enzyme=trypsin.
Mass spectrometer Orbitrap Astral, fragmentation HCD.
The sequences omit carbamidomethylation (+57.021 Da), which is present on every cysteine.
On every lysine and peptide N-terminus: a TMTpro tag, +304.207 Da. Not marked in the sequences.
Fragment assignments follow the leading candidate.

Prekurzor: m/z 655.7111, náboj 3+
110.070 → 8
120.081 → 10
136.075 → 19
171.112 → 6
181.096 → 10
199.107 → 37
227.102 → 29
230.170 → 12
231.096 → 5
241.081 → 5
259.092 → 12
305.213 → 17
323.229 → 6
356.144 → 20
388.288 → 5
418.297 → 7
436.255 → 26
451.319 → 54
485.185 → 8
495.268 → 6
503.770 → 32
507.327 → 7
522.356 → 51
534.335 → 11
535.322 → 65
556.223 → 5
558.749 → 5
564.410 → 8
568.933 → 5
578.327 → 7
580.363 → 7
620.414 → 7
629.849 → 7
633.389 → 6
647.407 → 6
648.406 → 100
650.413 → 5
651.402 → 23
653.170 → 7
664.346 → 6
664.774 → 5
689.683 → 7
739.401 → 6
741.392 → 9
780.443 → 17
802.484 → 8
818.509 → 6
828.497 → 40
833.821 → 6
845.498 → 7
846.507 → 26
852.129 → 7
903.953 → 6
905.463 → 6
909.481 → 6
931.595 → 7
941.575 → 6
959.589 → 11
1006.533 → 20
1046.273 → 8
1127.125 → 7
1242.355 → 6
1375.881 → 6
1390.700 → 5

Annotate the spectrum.
171.112 PT-CO internal, 181.096 PT-H2O internal, 199.107 PT internal, 227.102 PE internal, 231.096 EE-CO internal, 241.081 EE-H2O internal, 259.092 EE internal, 305.213 whole tag, 356.144 PEE internal, 436.255 b1, 451.319 y1, 485.185 PEEE internal, 503.770 y6^2, 507.327 a2, 522.356 y2, 535.322 b2, 556.223 PEEEA internal, 620.414 a3, 633.389 y3-H2O, 648.406 b3, 651.402 y3, 780.443 y4, 818.509 a5, 828.497 b5-H2O, 846.507 b5, 909.481 y5, 931.595 a6, 941.575 b6-H2O, 959.589 b6, 1006.533 y6

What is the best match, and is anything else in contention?
MVLPTIPEEEAK
Posterior probability: 99%
Lower-ranked matches: none found

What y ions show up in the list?
y1, y2, y3, y4, y5 and y6.

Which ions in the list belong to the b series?
b1, b2, b3, b5 and b6.

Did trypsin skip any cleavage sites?
Missed sites: 0.